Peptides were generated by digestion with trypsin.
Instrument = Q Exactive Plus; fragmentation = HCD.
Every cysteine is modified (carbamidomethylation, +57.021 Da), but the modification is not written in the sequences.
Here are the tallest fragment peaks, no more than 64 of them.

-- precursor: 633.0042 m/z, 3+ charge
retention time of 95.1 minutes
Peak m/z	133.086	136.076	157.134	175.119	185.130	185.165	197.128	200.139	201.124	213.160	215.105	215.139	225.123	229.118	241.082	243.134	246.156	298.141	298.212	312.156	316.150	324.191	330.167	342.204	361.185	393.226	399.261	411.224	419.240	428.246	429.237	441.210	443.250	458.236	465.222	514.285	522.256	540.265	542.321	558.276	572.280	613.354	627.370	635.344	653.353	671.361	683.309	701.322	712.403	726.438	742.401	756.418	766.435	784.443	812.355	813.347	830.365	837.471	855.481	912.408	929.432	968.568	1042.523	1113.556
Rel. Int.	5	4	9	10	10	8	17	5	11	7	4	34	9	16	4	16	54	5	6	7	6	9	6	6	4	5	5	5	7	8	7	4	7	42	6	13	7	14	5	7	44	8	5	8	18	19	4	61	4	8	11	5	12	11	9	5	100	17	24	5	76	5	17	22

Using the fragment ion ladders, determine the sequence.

The precursor m/z of 633.0042 at charge 3+ translates to a neutral mass of 1895.991 Da.

y ions read from the C-terminal end; the starting point is water plus a proton (19.018):
y1 175.119: +156.101 = R
y2 246.156: +71.037 = A
y3 361.185: +115.029 = D
y4 458.236: +97.051 = P
y5 572.280: +114.044 = N
y6 701.322: +129.042 = E
y7 830.365: +129.043 = E
y8 929.432: +99.067 = V
y9 1042.523: +113.091 = L/I
y10 1113.556: +71.033 = A
The gap from the last y ion to the whole peptide (MH+) is 783.44, which corresponds to an unread stretch

Reading the b ions from the N-terminus, with a proton (1.007) as the start:
b2 243.134: +242.127 = possibly E + L/I, or K + N (order not shown)
b3 342.204: +99.070 = V
b5 558.276: +216.072 = possibly D + T, or E + S (order not shown)
b6 671.361: +113.085 = L/I
b7 784.443: +113.082 = L/I
b8 855.481: +71.038 = A
b9 968.568: +113.087 = L/I

Together the steps give [242.127 Da]V[216.072 Da]LLALVEENPDAR, with each open stretch written as its mass. Each L may be isoleucine.

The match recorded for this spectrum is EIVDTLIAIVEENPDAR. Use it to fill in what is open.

EI weighs 242.127, for the gap of 242.127.
DT weighs 216.075, for the gap of 216.072.
The whole peptide comes to 1895.984 Da, against 1895.991 measured.

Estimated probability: 0.99
Assigned peaks: 830.37 = y7; 929.43 = y8; 701.32 = y6; 246.16 = y2; 572.28 = y5; 458.24 = y4; 215.14 = a2; 855.48 = b8; 1113.56 = y10; 671.36 = b6; 653.35 = b6-H2O; 837.47 = b8-H2O; 1042.52 = y9; 229.12 = VE internal; 243.13 = b2; 540.27 = b5-H2O; 766.44 = b7-H2O; 784.44 = b7; 201.12 = VE-CO internal; 175.12 = y1; 185.13 = IA internal; 812.36 = y7-H2O; 324.19 = b3-H2O; 225.12 = b2-H2O; 157.13 = IA-CO internal; 185.17 = IV-CO internal; 443.25 = DTLI internal; 312.16 = DTL-H2O internal; 558.28 = b5; 213.16 = IV internal; 429.24 = IVDT internal; 330.17 = DTL internal; 316.15 = VDT internal; 298.21 = LIA internal; 342.20 = b3; 465.22 = y8²⁺; 298.14 = VDT-H2O internal; 399.26 = TLIA internal; 968.57 = b9; 912.41 = y8-NH3; 683.31 = y6-H2O; 441.21 = y4-NH3; 361.19 = y3